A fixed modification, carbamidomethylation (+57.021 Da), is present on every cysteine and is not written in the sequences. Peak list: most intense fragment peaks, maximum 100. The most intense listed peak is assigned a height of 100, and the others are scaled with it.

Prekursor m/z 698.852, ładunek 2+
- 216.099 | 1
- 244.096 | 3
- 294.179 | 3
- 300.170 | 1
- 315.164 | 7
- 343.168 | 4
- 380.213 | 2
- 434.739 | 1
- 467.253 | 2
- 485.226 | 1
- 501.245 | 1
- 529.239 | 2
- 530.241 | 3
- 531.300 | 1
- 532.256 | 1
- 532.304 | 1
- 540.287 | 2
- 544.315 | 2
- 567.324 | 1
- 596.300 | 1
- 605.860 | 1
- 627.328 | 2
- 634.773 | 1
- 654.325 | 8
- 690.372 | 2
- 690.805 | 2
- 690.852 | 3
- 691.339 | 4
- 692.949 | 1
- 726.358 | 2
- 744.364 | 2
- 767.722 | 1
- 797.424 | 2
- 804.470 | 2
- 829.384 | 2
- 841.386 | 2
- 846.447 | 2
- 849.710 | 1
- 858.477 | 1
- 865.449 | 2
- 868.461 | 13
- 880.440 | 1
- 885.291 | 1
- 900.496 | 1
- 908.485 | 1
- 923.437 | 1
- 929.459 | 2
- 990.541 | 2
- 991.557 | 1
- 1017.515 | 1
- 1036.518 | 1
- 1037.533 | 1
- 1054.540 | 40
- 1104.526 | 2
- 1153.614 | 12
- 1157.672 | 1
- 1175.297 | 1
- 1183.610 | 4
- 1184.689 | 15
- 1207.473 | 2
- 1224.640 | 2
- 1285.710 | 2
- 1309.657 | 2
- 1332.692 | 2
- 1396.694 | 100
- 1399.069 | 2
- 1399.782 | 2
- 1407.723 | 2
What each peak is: 294.179: y2 | 540.287: y4 | 654.325: y5 | 868.461: y6 | 434.739: y6²⁺ | 1054.540: y7 | 1153.614: y8 | 1224.640: y9 | 244.096: b3 | 343.168: b4 | 529.239: b5 | 990.541: y7-CH4SO | 1037.533: y7-NH3 | 726.358: b6-NH3 | 216.099: a3 | 315.164: a4 | 501.245: a5 | 1396.694: prec
Proposed sequence: DGAVWK(hib)NM(ox)VFK
Assignment confidence: probable, 90%
Competing matches: none
Mods: hydroxyisobutyrylation on K6 and oxidation on M8; Theoretical neutral mass: 1395.6857 Da; Explained intensity: 67%; Bonds covered: 7 of 10; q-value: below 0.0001; Neutral mass: 1395.689 Da

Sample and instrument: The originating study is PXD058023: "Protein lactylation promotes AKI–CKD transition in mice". Derived from Mus musculus. Digestion was done with trypsin. Data were collected on timsTOF Pro. Fragment peaks have been charge-reduced to 1+ wherever their charge could be determined.